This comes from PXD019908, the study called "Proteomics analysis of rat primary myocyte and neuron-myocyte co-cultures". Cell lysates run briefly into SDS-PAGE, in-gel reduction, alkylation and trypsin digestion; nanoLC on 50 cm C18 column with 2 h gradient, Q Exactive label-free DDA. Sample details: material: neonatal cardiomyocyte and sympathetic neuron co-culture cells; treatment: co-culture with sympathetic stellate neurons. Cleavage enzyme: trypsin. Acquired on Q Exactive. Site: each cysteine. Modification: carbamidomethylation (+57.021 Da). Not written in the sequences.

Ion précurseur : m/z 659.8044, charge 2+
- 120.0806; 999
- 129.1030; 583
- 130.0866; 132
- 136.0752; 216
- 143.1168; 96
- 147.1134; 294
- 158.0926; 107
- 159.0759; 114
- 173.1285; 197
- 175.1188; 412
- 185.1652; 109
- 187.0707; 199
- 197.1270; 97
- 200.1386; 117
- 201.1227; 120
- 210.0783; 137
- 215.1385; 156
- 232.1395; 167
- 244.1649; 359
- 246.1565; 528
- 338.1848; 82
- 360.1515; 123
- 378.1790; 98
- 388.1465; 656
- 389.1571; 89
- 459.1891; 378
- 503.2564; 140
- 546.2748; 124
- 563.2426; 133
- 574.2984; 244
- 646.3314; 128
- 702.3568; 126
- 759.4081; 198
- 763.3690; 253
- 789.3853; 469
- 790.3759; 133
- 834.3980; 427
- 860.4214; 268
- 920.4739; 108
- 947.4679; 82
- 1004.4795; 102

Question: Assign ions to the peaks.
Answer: F immonium (120.0806), y1-NH3 (158.0926), AS internal (159.0759), y1 (175.1188), AD internal (187.0707), y2 (246.1565), a3 (360.1515), b3 (388.1465), b4 (459.1891), y5 (503.2564), y6 (574.2984), y7 (702.3568), y8 (789.3853), y9 (860.4214)

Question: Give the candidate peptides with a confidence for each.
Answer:
1) [-17.0265]-QEFAASQAAADAR: near certain

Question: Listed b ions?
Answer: b3 and b4.

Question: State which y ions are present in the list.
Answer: y1, y2, y5, y6, y7, y8 and y9.

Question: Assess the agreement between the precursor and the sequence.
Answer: Calculated m/z: 659.8047; error: -0.5 ppm.

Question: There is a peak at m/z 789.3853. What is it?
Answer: m/z 789.3853 represents y8, namely the last 8 residues (SQAAADAR), charge 1+.